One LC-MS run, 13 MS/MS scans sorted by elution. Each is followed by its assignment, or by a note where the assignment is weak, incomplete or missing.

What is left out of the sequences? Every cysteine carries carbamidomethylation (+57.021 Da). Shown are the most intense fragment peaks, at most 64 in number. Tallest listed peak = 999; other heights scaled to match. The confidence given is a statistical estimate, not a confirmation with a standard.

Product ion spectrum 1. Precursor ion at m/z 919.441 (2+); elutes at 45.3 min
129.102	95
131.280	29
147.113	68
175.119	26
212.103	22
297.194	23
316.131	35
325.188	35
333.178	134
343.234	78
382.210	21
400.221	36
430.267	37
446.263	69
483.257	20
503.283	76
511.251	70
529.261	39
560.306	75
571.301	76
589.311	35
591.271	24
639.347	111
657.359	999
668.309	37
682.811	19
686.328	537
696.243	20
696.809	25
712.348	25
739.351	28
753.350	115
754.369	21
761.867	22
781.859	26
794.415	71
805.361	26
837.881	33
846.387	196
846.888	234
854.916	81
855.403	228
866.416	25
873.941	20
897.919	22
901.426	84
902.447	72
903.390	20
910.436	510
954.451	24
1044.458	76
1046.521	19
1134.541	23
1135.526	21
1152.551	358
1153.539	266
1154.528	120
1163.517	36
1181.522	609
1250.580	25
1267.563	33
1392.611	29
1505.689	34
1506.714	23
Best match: EWVRDPTCHPGGLGEK (99%)
Modified residues: only the fixed ones
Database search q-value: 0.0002
Protein: Vinculin (NEMVEDRAFT_v1g245872, A7SKI3)
Taxon: Nematostella vectensis
Observed mass: 1836.867 Da
Interpreted peaks:
657.359  y(7)
1181.522  b(9)
686.328  b(5)
910.436  prec-H2O^2
1152.551  y(11)
846.888  b(15)^2 iso1
846.387  b(15)^2
333.178  y(3)
753.350  b(13)^2
639.347  y(7)-H2O
129.102  y(1)-H2O
854.916  y(15)^2
571.301  b(4)
503.283  y(5)
1044.458  b(8)
560.306  y(6)
794.415  y(8)
511.251  internal PGGLGE
446.263  y(4)
147.113  y(1)
668.309  b(11)^2
1163.517  b(9)-H2O
325.188  internal PGGL
316.131  b(2)
1505.689  b(13)
1267.563  y(12)
837.881  b(15)-NH3^2
1392.611  b(12)
781.859  b(14)^2
696.809  b(12)^2
712.348  y(13)^2
866.416  b(7)-H2O
954.451  y(9)
591.271  b(9)^2
1134.541  y(11)-H2O
761.867  y(14)^2
212.103  internal PGG
1135.526  y(11)-NH3
382.210  internal PGGLG

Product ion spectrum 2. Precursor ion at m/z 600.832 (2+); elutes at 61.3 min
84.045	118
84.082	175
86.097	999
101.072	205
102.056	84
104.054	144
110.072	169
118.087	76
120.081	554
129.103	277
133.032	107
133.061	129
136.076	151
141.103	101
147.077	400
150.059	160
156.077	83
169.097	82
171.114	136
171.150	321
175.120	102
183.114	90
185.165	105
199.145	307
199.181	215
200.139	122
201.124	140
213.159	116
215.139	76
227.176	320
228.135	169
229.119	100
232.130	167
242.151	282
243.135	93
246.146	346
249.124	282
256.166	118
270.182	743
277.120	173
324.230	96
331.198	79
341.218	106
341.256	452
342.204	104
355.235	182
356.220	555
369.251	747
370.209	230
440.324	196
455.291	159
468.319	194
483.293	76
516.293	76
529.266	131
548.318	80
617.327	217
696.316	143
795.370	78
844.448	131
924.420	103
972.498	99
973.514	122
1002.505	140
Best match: VVIEEGAGLDAK (60%)
Observed mass: 1199.649 Da
Interpreted peaks:
86.097  immonium L/I
171.150  a(2)
199.145  b(2)
129.103  y(1)-H2O
84.082  immonium K-NH3
1002.505  y(10)
201.124  y(2)-NH3
200.139  y(2)-H2O
84.045  immonium E-H2O
102.056  immonium E

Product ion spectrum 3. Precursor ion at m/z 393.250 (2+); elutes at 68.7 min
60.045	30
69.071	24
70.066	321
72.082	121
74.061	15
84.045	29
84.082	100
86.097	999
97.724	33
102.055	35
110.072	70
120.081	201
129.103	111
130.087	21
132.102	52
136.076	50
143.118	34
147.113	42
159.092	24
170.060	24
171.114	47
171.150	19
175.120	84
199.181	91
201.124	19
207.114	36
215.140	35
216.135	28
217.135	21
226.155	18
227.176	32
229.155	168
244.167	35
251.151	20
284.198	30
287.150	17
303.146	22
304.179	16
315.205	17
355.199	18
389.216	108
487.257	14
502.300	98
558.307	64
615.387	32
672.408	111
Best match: LGLIVDR (95%)
Modified residues: none
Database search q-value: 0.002
Protein: Reticulocalbin-3 (NEMVEDRAFT_v1g86027, A7RLD6)
Taxon: Nematostella vectensis
Observed mass: 784.485 Da
Interpreted peaks:
86.097  immonium L/I
72.082  immonium V
672.408  y(6)
389.216  y(3)
502.300  y(4)
199.181  internal LI-CO
175.120  y(1)
171.114  b(2)
143.118  a(2)
227.176  internal LI
615.387  y(5)
284.198  b(3)

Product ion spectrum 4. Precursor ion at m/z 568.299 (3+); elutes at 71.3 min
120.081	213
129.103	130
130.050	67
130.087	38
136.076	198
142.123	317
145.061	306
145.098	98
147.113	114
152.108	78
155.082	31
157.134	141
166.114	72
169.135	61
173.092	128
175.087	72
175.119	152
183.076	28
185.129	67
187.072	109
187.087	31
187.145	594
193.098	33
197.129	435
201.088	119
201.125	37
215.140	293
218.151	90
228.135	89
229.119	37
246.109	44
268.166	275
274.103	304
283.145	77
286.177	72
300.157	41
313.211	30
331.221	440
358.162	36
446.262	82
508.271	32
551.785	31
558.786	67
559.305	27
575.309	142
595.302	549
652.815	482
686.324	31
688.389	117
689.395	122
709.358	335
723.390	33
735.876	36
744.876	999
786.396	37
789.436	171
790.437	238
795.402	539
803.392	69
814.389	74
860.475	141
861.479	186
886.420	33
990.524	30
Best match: ITALDSSLAQAEGDRR (99%)
Modified residues: none
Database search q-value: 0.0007
Protein: CEP250 coiled coil domain-containing protein (NEMVEDRAFT_v1g165346, A7S1K9)
Taxon: Nematostella vectensis
Observed mass: 1701.875 Da
Interpreted peaks:
744.876  y(14)^2
187.145  a(2)
595.302  y(11)^2
795.402  y(15)^2
652.815  y(12)^2
331.221  y(2)
197.129  b(2)-H2O
709.358  y(13)^2
215.140  b(2)
268.166  b(3)-H2O
175.119  y(1)
157.134  internal AL-CO
173.092  internal TA
201.088  internal AE
187.072  internal EG
145.098  internal TA-CO
814.389  y(7)-NH3
286.177  b(3)
166.114  y(2)^2
185.129  internal AL
300.157  internal ALD
786.396  y(15)-H2O^2
229.119  internal LD
201.125  internal SL
735.876  y(14)-H2O^2
508.271  y(9)^2
155.082  internal TA-H2O
686.324  y(6)-NH3
551.785  y(10)^2
313.211  y(2)-H2O
183.076  internal AE-H2O

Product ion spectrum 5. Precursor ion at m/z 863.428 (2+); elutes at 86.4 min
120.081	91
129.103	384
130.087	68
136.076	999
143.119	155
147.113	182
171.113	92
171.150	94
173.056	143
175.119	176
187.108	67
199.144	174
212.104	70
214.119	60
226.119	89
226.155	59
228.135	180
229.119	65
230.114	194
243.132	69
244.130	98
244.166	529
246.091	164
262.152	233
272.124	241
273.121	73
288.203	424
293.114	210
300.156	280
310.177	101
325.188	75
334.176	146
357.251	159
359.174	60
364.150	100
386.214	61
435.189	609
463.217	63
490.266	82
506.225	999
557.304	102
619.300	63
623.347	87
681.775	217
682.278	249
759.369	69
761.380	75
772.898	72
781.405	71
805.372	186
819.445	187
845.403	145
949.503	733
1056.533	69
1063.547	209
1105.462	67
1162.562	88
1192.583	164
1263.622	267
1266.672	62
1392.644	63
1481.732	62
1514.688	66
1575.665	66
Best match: GIYEAENPASAAIEYK (99%)
Modified residues: none
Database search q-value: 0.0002
Protein: Uridine 5'-monophosphate synthase (NEMVEDRAFT_v1g81583, A7RH78)
Taxon: Nematostella vectensis
Observed mass: 1724.841 Da
Interpreted peaks:
136.076  immonium Y
949.503  y(9)
129.103  y(1)-H2O
1263.622  y(12)
1063.547  y(10)
230.114  internal ASA
147.113  y(1)
1192.583  y(11)
143.119  a(2)
334.176  b(3)
310.177  y(2)
364.150  internal YEA
171.113  b(2)
623.347  y(5)
781.405  y(7)
212.104  internal ASA-H2O
130.087  y(1)-NH3
463.217  b(4)
1392.644  y(13)

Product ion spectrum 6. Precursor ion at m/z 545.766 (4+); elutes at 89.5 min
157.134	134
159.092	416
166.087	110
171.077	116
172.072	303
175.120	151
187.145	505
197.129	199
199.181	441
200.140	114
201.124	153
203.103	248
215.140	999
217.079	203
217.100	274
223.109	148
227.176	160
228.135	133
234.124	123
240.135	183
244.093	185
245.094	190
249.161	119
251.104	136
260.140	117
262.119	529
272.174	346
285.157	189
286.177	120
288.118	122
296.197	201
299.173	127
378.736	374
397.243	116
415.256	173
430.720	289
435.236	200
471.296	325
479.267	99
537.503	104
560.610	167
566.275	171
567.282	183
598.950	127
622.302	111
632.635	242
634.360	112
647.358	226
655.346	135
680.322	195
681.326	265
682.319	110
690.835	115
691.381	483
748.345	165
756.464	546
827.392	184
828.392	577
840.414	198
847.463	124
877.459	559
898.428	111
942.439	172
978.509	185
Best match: NGLTDAIDHYSKEEQGFQK (90%)
Modified residues: none
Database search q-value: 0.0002
Protein: Tetraspanin (NEMVEDRAFT_v1g237418, A7SPQ7)
Taxon: Nematostella vectensis
Observed mass: 2179.035 Da
Interpreted peaks:
172.072  b(2)
632.635  y(16)^3
840.414  y(14)^2
285.157  b(3)
240.135  y(4)^2
560.610  y(14)^3
748.345  y(12)^2
598.950  y(15)^3
690.835  y(11)^2
622.302  y(10)^2
682.319  y(11)-NH3^2
479.267  y(4)
Likely interfering peptide: FNFNMYPR, charge 2, m/z 544.76; its peaks: y(1) 175.120, b(2) 262.119, y(2) 272.174, y(3) 435.236, y(4) 566.275, y(5) 680.322, y(6) 827.392

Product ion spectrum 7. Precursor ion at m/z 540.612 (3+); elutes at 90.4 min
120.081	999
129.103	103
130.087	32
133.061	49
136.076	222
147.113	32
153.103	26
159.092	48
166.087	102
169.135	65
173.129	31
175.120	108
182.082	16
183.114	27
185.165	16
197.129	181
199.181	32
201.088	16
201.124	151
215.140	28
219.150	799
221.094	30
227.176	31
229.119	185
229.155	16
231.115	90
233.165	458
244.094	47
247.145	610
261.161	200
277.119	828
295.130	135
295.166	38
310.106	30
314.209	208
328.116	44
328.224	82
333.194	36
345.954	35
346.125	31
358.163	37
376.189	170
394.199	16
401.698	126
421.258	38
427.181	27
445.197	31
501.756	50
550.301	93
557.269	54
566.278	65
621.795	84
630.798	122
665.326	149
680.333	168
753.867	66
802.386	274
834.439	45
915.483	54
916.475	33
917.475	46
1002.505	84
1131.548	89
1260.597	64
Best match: IFVEESIHDEFVR (99%)
Modified residues: none
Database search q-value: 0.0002
Protein: Aldehyde dehydrogenase domain-containing protein (NEMVEDRAFT_v1g245626, A7SJA5)
Taxon: Nematostella vectensis
Observed mass: 1618.814 Da
Interpreted peaks:
120.081  immonium F
277.119  internal EF
219.150  internal FV-CO
247.145  internal FV
233.165  a(2)
802.386  y(6)
261.161  b(2)
229.119  internal VE
376.189  internal FVE
680.333  y(11)^2
201.124  internal SI
665.326  y(5)
401.698  y(6)^2
630.798  y(10)^2
175.120  y(1)
550.301  y(4)
1131.548  y(9)
621.795  y(10)-H2O^2
1002.505  y(8)
753.867  y(12)^2
566.278  y(9)^2
1260.597  y(10)
557.269  y(9)-H2O^2
501.756  y(8)^2
328.116  internal EES-H2O
421.258  y(3)
358.163  internal VEE
173.129  internal SI-CO
346.125  internal EES
445.197  internal VEES
183.114  internal SI-H2O

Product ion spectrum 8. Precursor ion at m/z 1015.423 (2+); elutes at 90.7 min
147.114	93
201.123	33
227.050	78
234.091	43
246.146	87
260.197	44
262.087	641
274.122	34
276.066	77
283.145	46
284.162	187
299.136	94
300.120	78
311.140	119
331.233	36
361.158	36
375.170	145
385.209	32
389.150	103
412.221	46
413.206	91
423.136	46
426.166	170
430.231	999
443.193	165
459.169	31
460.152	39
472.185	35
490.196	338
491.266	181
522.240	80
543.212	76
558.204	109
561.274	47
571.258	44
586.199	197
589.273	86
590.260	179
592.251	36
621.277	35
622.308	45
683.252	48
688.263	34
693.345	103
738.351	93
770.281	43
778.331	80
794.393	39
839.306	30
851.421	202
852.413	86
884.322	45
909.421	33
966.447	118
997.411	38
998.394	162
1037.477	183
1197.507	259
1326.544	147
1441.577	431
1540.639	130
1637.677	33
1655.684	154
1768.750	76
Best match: TCLDVDECADGTAMCALK (99%)
Modified residues: only the fixed ones
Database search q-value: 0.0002
Protein: EGF-like domain-containing protein (NEMVEDRAFT_v1g67572, A7RGE3)
Taxon: Nematostella vectensis
Observed mass: 2028.831 Da
Interpreted peaks:
262.087  b(2)
1441.577  y(13)
490.196  b(4)
1197.507  y(11)
851.421  y(8)
1037.477  y(10)
491.266  y(4)
590.260  y(11)-H2O^2
1655.684  y(15)
1326.544  y(12)
375.170  b(3)
1540.639  y(14)
966.447  y(9)
693.345  y(6)
389.150  internal CLD
147.114  y(1)
589.273  b(5)
1768.750  y(16)
561.274  a(5)
622.308  y(5)
260.197  y(2)
571.258  b(5)-H2O
234.091  a(2)
794.393  y(7)
331.233  y(3)
361.158  internal GTAM
472.185  b(4)-H2O
274.122  internal CL
1637.677  y(15)-H2O

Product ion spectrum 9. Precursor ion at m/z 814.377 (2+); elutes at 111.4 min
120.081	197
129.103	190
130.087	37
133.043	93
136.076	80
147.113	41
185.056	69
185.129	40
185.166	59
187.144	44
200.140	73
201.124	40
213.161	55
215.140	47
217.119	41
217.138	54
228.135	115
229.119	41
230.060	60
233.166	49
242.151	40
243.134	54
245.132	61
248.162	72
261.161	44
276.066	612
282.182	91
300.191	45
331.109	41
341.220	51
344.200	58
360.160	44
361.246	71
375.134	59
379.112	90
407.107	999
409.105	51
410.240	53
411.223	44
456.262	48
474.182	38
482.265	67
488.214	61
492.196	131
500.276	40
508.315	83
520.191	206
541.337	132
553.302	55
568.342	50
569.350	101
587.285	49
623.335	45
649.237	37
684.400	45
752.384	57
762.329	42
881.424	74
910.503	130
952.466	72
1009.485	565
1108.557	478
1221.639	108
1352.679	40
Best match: CDMIVGAEEDFLTK (99%)
Modified residues: only the fixed ones
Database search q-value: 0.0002
Protein: Glutathione transferase (NEMVEDRAFT_v1g162659, A7RTW9)
Taxon: Nematostella vectensis
Observed mass: 1626.739 Da
Interpreted peaks:
407.107  b(3)
276.066  b(2)
1009.485  y(9)
1108.557  y(10)
520.191  b(4)
120.081  immonium F
129.103  y(1)-H2O
492.196  a(4)
228.135  internal VGA
1221.639  y(11)
133.043  a(1)
379.112  a(3)
508.315  y(4)
881.424  y(7)
248.162  y(2)
952.466  y(8)
361.246  y(3)
245.132  internal MI
185.166  internal IV-CO
344.200  internal MIV
752.384  y(6)
213.161  internal IV
217.138  internal MI-CO
341.220  internal IVGA
233.166  internal FL-CO
215.140  internal LT
360.160  internal DMI
187.144  internal LT-CO
261.161  internal FL
147.113  y(1)
1352.679  y(12)
130.087  y(1)-NH3

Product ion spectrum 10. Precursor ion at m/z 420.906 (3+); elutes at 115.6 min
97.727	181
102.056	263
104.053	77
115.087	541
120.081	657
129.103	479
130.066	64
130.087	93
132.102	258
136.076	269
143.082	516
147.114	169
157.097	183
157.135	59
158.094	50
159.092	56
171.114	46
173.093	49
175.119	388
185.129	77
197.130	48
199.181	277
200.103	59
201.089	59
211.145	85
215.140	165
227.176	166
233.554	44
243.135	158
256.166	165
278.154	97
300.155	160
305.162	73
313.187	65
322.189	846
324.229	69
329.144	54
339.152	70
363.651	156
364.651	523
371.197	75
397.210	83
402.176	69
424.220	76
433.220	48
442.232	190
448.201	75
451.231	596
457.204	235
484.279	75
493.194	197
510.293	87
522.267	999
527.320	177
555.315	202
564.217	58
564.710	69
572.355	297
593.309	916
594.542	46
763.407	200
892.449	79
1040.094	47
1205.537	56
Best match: AAILEGLAAEFR (99%)
Modified residues: none
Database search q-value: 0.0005
Protein: Uncharacterized protein (NEMVEDRAFT_v1g233305, A7SK16)
Taxon: Nematostella vectensis
Observed mass: 1259.696 Da
Interpreted peaks:
522.267  y(4)
593.309  y(5)
322.189  y(2)
120.081  immonium F
451.231  y(3)
115.087  a(2)
143.082  b(2)
175.119  y(1)
199.181  internal IL-CO
102.056  immonium E
555.315  b(6)
763.407  y(7)
527.320  a(6)
227.176  internal IL
215.140  internal LE-CO
256.166  b(3)
300.155  internal LEG
243.135  internal LE
892.449  y(8)
185.129  internal AI
305.162  y(2)-NH3
313.187  internal GLAA
157.135  internal AI-CO
201.089  internal AE
158.094  y(1)-NH3
173.093  internal AE-CO
433.220  y(3)-H2O
171.114  internal GL

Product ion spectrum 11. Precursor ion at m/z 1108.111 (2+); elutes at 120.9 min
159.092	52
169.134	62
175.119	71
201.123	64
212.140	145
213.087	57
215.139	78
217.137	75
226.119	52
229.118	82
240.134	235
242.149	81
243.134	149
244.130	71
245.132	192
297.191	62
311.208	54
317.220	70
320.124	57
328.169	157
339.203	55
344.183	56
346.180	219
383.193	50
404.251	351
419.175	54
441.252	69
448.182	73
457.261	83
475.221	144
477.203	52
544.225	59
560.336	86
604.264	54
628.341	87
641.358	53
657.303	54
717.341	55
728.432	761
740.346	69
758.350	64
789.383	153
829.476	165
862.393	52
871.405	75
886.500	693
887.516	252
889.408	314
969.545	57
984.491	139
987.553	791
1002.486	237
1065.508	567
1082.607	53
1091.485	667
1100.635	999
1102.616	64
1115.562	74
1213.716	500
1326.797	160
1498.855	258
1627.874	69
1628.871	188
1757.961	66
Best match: IMTLEEGDLILTGTPAGVSAVK (99%)
Modified residues: none
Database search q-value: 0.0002
Protein: Oxaloacetate tautomerase FAHD1, mitochondrial (NEMVEDRAFT_v1g197545, A7RIB8)
Taxon: Nematostella vectensis
Observed mass: 2214.207 Da
Interpreted peaks:
1100.635  y(12)
987.553  y(11)
728.432  y(8)
886.500  y(10)
1213.716  y(13)
404.251  y(4)
889.408  b(8)
1498.855  y(16)
1002.486  b(9)
346.180  b(3)
245.132  b(2)
829.476  y(9)
1326.797  y(14)
328.169  b(3)-H2O
243.134  internal LE
475.221  internal MTLE
560.336  y(6)
229.118  internal DL
215.139  internal TL
217.137  a(2)
1115.562  b(10)
244.130  internal GVS
317.220  y(3)
1627.874  y(17)
441.252  b(4)-H2O
201.123  internal DL-CO
969.545  y(11)-H2O
344.183  internal TLE
717.341  b(6)
1082.607  y(12)-H2O
226.119  internal PAG

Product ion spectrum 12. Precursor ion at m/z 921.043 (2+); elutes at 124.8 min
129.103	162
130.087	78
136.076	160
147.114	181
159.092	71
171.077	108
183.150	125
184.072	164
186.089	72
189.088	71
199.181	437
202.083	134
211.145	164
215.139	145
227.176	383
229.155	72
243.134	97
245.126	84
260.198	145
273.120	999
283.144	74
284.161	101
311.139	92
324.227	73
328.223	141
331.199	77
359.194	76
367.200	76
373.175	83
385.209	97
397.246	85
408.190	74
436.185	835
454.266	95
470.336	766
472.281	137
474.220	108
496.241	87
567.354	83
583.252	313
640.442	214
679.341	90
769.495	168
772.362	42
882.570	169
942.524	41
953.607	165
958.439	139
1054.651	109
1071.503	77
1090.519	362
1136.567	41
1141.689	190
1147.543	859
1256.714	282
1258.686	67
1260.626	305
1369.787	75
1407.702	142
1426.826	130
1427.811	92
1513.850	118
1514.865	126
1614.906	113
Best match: ILTSGLDSTALEGLPIIK (99%)
Modified residues: none
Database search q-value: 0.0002
Protein: Copper homeostasis protein cutC homolog (NEMVEDRAFT_v1g118443, A7SHG1)
Taxon: Nematostella vectensis
Observed mass: 1840.071 Da
Interpreted peaks:
470.336  y(4)
199.181  a(2)
227.176  b(2)
1256.714  y(12)
640.442  y(6)
1141.689  y(11)
147.114  y(1)
882.570  y(8)
953.607  y(9)
129.103  y(1)-H2O
260.198  y(2)
328.223  b(3)
472.281  b(5)
1426.826  y(14)
1514.865  y(15) iso1
1513.850  y(15)
1614.906  y(16)
1054.651  y(10)
454.266  b(5)-H2O
397.246  b(4)-H2O
567.354  b(6)-H2O
373.175  internal SGLD
130.087  y(1)-NH3
359.194  internal LTSG
1369.787  y(13)
324.227  internal LPI

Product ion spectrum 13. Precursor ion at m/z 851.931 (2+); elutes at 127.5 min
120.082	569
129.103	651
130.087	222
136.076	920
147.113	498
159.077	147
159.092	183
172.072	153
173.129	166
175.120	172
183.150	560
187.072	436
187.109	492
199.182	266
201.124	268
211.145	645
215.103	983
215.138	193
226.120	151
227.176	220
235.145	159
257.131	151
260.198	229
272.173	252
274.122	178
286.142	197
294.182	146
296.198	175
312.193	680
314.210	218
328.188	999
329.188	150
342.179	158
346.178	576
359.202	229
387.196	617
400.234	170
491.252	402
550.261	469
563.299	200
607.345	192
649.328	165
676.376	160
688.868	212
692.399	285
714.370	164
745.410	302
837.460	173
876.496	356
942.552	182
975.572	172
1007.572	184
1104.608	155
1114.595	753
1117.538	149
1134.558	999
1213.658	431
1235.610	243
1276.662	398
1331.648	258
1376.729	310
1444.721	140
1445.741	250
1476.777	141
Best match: DAAPLTPEESVLAMMK (90%)
Modified residues: none
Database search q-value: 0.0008
Protein: C-factor (NEMVEDRAFT_v1g158927, A7RI22)
Taxon: Nematostella vectensis
Observed mass: 1701.847 Da
Interpreted peaks:
1134.558  y(10)
129.103  y(1)-H2O
147.113  y(1)
187.072  b(2)
1445.741  y(13)
1235.610  y(11)
130.087  y(1)-NH3
714.370  y(13)-H2O^2
1117.538  y(10)-NH3
159.077  a(2)

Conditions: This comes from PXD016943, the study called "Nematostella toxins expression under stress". Organism: Nematostella vectensis. The study asks how abiotic stress affects venom (toxin) production in the sea anemone Nematostella vectensis from populations along a latitudinal cline. For proteomics, female polyps from a Massachusetts and a North Carolina population were exposed to a combined stress (heat, salinity, UV) or kept at control conditions, and their proteomes were compared by label-free quantification, with control and stress samples run in pairs and technical triplicates. Three female polyps per tube frozen in liquid nitrogen, lysed in 8 M urea/400 mM ammonium bicarbonate, centrifuged, BCA assay; 10 µg protein analysed by LC-MS/MS on Q Exactive Plus, label-free quantification, technical triplicates. Enzymatic digestion was performed using trypsin. Dissociation method: HCD.